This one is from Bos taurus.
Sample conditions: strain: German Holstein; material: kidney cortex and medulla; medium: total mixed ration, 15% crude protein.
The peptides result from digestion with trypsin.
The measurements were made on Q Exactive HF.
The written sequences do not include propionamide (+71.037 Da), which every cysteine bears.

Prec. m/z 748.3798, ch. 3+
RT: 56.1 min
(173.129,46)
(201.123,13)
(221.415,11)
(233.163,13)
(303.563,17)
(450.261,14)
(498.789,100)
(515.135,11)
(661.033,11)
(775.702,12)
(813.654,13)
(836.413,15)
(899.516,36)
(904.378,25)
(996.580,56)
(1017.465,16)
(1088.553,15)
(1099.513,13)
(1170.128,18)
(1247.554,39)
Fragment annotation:
173.129,internal SI-CO
201.123,internal SI
450.261,y9^2+
498.789,y10^2+
899.516,y9
904.378,b7
996.580,y10
1017.465,b8
1247.554,b10
Suggested sequence: VW[Oxidation]SRDEDITEPPSILAAAEK
Match probability: 0.35